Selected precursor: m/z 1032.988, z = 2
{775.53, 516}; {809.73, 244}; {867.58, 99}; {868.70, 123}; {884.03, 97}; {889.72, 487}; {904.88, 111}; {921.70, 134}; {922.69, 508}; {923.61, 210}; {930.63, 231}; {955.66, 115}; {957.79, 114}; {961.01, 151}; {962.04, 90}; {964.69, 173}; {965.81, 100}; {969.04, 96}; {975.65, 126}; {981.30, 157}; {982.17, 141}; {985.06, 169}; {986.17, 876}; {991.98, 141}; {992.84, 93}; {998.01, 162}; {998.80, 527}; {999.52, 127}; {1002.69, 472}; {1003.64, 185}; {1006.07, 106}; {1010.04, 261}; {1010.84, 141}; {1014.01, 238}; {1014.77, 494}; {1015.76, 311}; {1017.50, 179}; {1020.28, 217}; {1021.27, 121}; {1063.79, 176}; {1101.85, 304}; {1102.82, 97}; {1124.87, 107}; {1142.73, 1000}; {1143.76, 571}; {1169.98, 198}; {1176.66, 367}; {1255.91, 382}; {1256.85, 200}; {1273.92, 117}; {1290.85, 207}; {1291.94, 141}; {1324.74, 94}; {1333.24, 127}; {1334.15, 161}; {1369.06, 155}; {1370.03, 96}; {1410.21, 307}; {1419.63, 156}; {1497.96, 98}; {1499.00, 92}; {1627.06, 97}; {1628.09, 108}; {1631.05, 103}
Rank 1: unidentified
Observed mass: 2063.961 Da

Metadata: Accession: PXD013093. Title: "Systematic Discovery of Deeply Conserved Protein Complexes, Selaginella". The sample under study is from Selaginella moellendorffii. Experimental condition: run type: fraction series; material: green tissue; extract: native protein extract, size exclusion chromatography; fraction: SEC fraction 06. Enzyme used for proteolysis: trypsin. Run on Orbitrap Fusion Lumos. MS2 resolution: low (0.5 m/z tolerance).